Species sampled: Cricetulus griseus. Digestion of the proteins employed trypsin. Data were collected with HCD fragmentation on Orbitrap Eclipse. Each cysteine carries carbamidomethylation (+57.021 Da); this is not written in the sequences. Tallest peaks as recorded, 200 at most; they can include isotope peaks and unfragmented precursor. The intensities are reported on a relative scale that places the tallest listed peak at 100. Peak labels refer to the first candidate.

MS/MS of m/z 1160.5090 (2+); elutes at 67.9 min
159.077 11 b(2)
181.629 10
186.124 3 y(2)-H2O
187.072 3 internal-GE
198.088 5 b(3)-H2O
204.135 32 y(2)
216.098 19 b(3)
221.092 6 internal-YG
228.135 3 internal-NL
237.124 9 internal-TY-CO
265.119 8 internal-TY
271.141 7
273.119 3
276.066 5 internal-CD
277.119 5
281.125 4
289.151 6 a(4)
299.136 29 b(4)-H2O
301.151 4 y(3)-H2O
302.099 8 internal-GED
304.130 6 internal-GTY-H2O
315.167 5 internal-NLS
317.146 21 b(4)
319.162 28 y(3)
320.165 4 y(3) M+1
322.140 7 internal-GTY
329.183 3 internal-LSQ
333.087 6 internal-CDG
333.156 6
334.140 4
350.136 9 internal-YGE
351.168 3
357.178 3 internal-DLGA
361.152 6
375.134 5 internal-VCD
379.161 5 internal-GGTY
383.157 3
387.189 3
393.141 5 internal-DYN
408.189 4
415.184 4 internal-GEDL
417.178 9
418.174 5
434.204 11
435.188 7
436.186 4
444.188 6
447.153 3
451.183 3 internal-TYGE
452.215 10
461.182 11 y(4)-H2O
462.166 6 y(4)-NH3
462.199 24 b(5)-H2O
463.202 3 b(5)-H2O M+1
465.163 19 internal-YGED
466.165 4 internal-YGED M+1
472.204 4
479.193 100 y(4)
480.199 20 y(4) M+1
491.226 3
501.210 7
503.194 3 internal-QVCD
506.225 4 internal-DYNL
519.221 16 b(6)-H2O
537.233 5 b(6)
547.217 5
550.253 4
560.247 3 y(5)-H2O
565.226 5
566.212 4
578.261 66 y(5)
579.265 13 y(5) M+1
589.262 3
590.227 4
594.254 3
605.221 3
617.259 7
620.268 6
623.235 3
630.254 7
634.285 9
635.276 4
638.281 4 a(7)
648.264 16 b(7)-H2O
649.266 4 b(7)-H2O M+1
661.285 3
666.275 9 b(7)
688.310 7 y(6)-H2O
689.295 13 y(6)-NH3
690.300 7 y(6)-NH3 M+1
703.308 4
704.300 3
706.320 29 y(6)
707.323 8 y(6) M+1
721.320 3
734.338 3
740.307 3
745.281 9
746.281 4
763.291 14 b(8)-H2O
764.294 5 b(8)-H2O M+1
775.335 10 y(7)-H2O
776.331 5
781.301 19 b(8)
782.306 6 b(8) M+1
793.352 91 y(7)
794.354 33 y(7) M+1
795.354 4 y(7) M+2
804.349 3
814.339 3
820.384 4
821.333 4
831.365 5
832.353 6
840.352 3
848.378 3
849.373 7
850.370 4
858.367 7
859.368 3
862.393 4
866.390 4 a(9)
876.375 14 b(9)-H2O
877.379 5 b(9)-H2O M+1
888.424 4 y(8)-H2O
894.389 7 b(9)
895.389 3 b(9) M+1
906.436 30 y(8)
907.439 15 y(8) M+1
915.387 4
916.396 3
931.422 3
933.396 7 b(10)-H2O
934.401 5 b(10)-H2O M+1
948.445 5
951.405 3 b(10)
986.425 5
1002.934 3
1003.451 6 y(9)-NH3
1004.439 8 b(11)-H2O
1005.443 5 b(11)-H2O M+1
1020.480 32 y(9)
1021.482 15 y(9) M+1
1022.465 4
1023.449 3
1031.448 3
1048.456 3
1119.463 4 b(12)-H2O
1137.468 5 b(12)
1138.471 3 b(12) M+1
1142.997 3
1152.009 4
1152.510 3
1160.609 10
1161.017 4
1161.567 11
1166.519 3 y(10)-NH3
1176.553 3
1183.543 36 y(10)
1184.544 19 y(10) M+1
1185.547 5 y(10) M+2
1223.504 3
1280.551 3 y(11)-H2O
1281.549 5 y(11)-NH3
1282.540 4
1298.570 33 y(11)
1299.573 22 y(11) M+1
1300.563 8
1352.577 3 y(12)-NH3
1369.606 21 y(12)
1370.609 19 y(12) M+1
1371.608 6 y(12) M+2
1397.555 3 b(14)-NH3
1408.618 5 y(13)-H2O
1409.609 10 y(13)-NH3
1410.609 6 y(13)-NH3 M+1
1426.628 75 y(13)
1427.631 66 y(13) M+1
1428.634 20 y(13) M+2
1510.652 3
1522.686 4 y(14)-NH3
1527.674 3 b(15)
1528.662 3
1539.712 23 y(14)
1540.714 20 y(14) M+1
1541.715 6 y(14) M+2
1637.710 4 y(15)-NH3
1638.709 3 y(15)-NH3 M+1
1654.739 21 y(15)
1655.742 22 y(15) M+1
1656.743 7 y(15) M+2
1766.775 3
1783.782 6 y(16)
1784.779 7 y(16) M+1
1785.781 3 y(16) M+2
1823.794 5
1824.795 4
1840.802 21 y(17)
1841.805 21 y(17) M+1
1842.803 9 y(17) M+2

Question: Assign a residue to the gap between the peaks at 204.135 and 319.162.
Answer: That is a gap of 115.027, so it matches aspartate (D) (residue mass 115.027).

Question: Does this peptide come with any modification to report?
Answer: None.

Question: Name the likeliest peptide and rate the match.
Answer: TGGTYGEDLGADYNLSQVCDGK 99%

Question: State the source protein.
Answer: Fatty acid synthase (Fasn, G3GXD7), residues 2442 to 2463 (shared; other genes: 1).

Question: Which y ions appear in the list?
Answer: y2, y3, y4, y5, y6, y7, y8, y9, y10, y11, y12, y13, y14, y15, y16 and y17.

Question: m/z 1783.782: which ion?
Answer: m/z: 1783.782 | Ion: y(16) | Description: the last 16 residues (EDLGADYNLSQVCDGK), charge 1+

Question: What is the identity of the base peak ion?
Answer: The ion y(4) accounts for m/z 479.193: the last 4 residues (CDGK), charge 1+.